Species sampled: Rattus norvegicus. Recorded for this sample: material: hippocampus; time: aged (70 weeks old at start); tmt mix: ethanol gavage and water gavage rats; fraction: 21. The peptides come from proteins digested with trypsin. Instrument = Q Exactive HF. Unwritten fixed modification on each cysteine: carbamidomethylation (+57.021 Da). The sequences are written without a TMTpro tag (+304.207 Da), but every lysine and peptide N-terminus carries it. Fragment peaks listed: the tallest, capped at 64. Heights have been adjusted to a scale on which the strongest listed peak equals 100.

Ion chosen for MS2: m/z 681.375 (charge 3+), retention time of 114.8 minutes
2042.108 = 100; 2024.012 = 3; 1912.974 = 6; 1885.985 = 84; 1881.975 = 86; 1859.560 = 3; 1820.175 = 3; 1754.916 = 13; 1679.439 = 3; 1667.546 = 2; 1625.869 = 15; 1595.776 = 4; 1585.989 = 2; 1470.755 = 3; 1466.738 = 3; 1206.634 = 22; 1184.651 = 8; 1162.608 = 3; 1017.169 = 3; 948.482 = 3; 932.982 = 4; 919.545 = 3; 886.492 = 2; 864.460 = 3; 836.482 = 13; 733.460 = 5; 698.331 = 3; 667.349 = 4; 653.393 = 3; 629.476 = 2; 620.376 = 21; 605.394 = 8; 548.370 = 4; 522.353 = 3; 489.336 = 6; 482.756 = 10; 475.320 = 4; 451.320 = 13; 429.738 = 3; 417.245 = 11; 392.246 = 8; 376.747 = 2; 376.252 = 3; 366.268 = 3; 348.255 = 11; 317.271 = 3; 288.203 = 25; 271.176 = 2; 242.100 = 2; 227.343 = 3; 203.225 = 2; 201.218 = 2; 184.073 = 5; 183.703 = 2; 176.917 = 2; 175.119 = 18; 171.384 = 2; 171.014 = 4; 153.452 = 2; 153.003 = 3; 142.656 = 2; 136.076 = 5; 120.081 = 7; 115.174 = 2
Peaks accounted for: 175.12 [y1]; 288.20 [y2]; 417.25 [y3]; 482.76 [y8²⁺]; 1206.63 [y10]; 376.25 [b1]; 475.32 [b2]; 836.48 [b5]; 1625.87 [b12]; 1754.92 [b13]; 271.18 [y2-NH3]; 348.26 [a1]; 2042.11 [prec]; 120.08 [immonium F]
Possible identities:
1. AVFVDLEPTVIDEIR, carrying a sodium ion in place of a proton (+21.982 Da) at an undetermined site [very likely]
Source protein: Tubulin alpha-4A chain (Tuba4a, Q5XIF6)
Precursor neutral mass: 2041.103 Da